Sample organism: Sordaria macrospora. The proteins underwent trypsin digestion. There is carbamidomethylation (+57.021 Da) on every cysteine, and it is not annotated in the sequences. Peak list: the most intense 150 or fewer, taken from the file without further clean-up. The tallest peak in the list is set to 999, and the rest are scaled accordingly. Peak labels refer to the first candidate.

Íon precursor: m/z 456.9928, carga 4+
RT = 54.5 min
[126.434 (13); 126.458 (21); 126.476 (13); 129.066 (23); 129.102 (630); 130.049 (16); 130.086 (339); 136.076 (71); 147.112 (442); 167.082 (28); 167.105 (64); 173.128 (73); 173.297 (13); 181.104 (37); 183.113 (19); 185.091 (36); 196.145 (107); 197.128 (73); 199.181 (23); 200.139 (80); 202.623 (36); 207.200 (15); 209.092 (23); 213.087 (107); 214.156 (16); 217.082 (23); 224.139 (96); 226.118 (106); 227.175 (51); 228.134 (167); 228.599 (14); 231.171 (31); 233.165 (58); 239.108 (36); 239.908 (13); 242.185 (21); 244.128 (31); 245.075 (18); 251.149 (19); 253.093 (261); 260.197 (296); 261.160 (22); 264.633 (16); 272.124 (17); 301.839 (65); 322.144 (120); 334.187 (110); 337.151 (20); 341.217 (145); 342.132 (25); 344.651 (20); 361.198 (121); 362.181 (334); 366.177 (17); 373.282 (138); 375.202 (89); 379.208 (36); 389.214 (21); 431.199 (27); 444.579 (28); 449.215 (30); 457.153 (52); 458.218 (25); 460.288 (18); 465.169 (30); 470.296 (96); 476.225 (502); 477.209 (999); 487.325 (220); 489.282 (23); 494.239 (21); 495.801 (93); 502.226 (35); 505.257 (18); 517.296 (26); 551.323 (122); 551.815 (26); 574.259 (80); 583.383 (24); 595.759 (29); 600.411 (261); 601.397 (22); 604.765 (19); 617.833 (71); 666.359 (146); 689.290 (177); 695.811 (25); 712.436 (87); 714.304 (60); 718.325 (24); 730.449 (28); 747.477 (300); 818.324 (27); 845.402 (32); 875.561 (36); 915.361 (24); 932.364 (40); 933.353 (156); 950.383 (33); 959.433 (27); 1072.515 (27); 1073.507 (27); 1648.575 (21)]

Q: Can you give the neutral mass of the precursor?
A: 1823.942 Da. Working: subtract the proton mass 1.00728 from the m/z, then multiply by 4.

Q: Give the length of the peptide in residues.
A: Its length is 15 residues.

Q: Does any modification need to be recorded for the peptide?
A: No reportable modification.

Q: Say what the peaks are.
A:
129.102  y1-18
130.086  y1-17
147.112  y1
181.104  b3-18^2+
185.091  internal DP-28
199.181  internal LL-28
200.139  internal LN-28
213.087  internal DP
214.156  a2
217.082  internal DE-28
224.139  b2-18
227.175  internal LL
228.134  internal LN
233.165  internal FL-28
239.108  b4-17^2+
242.185  y2-18
244.128  internal DK
245.075  internal DE
251.149  internal IH
253.093  internal HD
260.197  y2
261.160  internal FL
341.217  internal LNL
342.132  internal PDE
344.651  b6-18^2+
361.198  b3-18
362.181  b3-17
366.177  internal IHD
373.282  y3
375.202  internal FLN
379.208  b3
444.579  y11^3+
457.153  internal DPDE
465.169  internal HDPD
470.296  y4-17
476.225  b4-18
477.209  b4-17
487.325  y4
494.239  b4
495.801  y8^2+
551.323  y9-18^2+
551.815  y9-17^2+
574.259  b5-17
583.383  y5-17
600.411  y5
604.765  b10-17^2+
617.833  y10^2+
666.359  y11^2+
689.290  b6-17
718.325  b12-17^2+
730.449  y6-17
747.477  y6
818.324  b7-17
875.561  y7
932.364  b8-18
933.353  b8-17
950.383  b8

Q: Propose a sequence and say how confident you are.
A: QIHDPDEDKFLNLLK
Confidence: very high, 99%

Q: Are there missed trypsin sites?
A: Yes, 1; the enzyme did not cut after K9.

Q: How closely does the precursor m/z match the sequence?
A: Error in ppm: +0.2 (calculated m/z 456.9927).

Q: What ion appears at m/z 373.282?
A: At m/z 373.282 the ion is y3, which denotes the last 3 residues (LLK), charge 1+.